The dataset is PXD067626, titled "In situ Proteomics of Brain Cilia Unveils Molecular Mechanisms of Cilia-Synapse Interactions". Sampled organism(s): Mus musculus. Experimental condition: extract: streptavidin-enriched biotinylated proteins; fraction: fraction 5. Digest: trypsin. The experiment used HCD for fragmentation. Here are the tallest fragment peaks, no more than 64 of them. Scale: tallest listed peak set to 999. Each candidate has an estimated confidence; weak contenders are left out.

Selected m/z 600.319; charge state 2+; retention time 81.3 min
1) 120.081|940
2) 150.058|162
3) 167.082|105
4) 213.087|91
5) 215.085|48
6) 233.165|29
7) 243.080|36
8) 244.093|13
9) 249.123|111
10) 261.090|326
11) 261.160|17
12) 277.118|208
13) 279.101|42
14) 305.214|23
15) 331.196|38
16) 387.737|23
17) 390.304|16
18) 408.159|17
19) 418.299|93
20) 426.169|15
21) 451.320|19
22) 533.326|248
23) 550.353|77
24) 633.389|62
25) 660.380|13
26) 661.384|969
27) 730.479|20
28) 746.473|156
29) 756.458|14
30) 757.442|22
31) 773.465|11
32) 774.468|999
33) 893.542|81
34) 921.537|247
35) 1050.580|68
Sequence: [TMTpro]-LDQLFEM
Match confidence: confident, 99%
Calculated monoisotopic mass: 1198.6229 Da
Intensity explained: 91%
Bond coverage: 6 of 6
From protein: 2',3'-cyclic-nucleotide 3'-phosphodiesterase (Cnp, P16330)
Protein positions: 130-136
Taxon: Mus musculus
Peak identities: 120.081 = F immonium, 150.058 = y1, 233.165 = int LF-CO, 244.093 = int DQ, 249.123 = int FE-CO, 261.090 = y2-H2O, 261.160 = int LF, 277.118 = int FE, 279.101 = y2, 305.214 = whole tag, 390.304 = a1, 408.159 = y3-H2O, 418.299 = b1, 426.169 = y3, 533.326 = b2, 633.389 = a3, 661.384 = b3, 746.473 = a4, 756.458 = b4-H2O, 757.442 = b4-NH3, 774.468 = b4, 893.542 = a5, 921.537 = b5, 1050.580 = b6